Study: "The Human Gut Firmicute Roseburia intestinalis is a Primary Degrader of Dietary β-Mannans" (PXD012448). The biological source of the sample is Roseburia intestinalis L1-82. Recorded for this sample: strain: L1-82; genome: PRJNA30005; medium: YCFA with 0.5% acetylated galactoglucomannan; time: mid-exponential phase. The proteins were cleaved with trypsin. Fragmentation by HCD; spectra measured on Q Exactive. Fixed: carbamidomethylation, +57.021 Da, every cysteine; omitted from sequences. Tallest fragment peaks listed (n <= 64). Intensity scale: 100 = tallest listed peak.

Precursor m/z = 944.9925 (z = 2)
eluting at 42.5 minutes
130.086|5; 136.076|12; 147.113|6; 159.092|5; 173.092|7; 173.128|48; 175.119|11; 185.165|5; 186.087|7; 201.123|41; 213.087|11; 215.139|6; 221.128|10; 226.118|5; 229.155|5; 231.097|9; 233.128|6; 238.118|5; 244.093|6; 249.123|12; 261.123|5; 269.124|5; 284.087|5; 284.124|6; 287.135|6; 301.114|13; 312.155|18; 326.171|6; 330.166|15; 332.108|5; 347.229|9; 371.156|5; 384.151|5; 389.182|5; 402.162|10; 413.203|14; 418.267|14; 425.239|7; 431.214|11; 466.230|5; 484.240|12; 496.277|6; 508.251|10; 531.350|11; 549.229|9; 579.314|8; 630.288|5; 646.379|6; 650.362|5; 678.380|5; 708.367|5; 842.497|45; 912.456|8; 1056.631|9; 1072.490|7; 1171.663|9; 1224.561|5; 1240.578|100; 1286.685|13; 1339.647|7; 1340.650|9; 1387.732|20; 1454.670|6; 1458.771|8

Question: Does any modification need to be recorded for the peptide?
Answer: Modifications to report: none.

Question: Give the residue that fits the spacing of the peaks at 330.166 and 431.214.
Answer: Between the peaks lies a gap of 101.048, matching threonine (T), for which the residue mass is 101.048.

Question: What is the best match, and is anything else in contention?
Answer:
1. SLETATDDLTPVDIATVK | 99%

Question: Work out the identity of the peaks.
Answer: 130.086 -> y1-NH3, 147.113 -> y1, 173.092 -> int TA, 173.128 -> a2, 201.123 -> b2, 213.087 -> int ET-H2O, 215.139 -> int LT, 229.155 -> y2-NH3, 231.097 -> int ET, 312.155 -> b3-H2O, 330.166 -> b3, 332.108 -> int TDD, 347.229 -> y3, 413.203 -> b4-H2O, 418.267 -> y4, 425.239 -> int PVDI, 431.214 -> b4, 484.240 -> b5-H2O, 496.277 -> int PVDIA, 531.350 -> y5, 646.379 -> y6, 842.497 -> y8, 1056.631 -> y10, 1171.663 -> y11, 1286.685 -> y12, 1387.732 -> y13, 1458.771 -> y14